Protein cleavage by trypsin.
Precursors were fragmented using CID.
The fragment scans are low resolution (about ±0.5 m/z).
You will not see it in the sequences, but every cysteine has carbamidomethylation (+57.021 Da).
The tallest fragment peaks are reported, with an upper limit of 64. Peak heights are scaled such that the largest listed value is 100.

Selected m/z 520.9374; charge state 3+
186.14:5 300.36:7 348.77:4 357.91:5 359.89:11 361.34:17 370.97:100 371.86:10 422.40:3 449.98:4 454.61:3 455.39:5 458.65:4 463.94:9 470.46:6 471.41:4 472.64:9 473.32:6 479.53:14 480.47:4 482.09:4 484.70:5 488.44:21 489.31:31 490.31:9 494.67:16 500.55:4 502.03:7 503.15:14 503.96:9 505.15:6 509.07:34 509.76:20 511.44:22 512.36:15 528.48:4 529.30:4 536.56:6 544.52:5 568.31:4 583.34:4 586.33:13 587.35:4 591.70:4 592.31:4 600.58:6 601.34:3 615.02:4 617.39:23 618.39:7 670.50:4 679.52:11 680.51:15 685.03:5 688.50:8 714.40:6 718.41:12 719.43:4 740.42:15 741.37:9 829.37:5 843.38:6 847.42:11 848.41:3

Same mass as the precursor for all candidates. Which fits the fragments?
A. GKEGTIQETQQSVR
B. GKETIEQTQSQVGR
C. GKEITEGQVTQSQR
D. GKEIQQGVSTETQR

Answer: A (GKEGTIQETQQSVR). A count of matched b and y ions gives 20 for A, 3 for B, 10 for C and 7 for D.

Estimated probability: 0.99
Fragment assignments:
489.31  y4
617.39  y5
488.44  y8^2
361.34  y3
586.33  b6
718.41  y6
847.42  y7
679.52  y12-H2O^2
359.89  y6^2
490.31  y4 13C
472.64  b9^2
463.94  b9-H2O^2
688.50  y12^2
618.39  y5 13C
473.32  b5
843.38  b8
714.40  b7
357.91  b7^2
186.14  b2
568.31  b6-H2O
587.35  b6 13C
719.43  y6 13C
422.40  b8^2
848.41  y7 13C